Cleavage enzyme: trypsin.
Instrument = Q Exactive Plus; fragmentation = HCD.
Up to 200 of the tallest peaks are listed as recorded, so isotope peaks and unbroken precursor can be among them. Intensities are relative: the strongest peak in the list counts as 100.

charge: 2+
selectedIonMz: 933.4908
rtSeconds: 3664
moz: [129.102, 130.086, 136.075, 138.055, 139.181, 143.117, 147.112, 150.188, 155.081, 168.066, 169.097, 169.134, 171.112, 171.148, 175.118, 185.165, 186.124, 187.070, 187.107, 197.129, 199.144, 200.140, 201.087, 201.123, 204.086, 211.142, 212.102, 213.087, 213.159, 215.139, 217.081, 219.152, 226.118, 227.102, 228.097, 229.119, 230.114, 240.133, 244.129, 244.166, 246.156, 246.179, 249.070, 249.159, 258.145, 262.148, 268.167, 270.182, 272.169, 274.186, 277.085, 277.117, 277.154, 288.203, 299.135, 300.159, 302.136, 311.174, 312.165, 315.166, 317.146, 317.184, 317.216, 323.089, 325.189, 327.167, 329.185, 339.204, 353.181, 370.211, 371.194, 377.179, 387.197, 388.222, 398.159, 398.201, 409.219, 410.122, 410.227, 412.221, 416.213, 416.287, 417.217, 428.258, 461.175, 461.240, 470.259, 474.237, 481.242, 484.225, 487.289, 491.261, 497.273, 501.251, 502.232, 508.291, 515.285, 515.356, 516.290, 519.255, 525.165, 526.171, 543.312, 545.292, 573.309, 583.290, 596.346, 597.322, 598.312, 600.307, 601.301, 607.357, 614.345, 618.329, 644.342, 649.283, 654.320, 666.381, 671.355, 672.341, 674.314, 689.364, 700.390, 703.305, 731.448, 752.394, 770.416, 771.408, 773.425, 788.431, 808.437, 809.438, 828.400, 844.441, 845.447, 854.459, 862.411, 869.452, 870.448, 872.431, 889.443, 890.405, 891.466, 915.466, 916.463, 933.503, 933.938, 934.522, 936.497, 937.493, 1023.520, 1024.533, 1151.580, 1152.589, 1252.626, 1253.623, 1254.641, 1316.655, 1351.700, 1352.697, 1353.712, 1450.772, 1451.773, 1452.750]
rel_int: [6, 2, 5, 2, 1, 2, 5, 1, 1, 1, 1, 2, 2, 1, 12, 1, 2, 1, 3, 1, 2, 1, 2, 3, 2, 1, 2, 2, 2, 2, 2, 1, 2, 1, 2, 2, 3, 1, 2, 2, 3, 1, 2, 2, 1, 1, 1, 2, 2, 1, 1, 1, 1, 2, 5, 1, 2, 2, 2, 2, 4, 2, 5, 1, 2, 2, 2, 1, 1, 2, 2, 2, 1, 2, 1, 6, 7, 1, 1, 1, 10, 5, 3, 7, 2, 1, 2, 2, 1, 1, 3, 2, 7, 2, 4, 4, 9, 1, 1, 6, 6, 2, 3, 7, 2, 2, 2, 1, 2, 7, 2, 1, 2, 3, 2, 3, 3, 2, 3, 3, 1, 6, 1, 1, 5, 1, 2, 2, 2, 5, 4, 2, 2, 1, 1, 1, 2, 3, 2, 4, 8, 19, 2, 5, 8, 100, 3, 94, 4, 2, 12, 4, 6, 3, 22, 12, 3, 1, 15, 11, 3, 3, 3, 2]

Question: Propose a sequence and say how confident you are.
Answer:
  VSGTAVVTQSQSNVVYAR (prob. 0.99)

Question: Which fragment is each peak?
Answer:
136.075	Imm-Y
169.097	b(2)-H2O
175.118	y(1)
187.107	b(2)
212.102	internal GTA-H2O
226.118	b(3)-H2O
230.114	internal GTA
244.129	b(3)
246.156	y(2)
270.182	internal AVV
299.135	internal TQS-H2O
317.146	internal TQS
327.167	b(4)-H2O
398.201	b(5)-H2O
409.219	y(3)
416.213	b(5)
417.217	b(5) iso1
487.289	a(6)
491.261	y(4)-NH3
497.273	b(6)-H2O
508.291	y(4)
515.285	b(6)
516.290	b(6) iso1
596.346	b(7)-H2O
607.357	y(5)
614.345	b(7)
752.394	y(14)-H2O²⁺
808.437	y(7)
809.438	y(7) iso1
936.497	y(8)
937.493	y(8) iso1
1023.520	y(9)
1151.580	y(10)
1152.589	y(10) iso1
1252.626	y(11)
1253.623	y(11) iso1
1351.700	y(12)
1352.697	y(12) iso1
1450.772	y(13)
1451.773	y(13) iso1

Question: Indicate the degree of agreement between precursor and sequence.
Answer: The mass error is +1.5 ppm, as the calculated m/z is 933.4894.

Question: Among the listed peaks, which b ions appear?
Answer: b2, b3, b5, b6 and b7.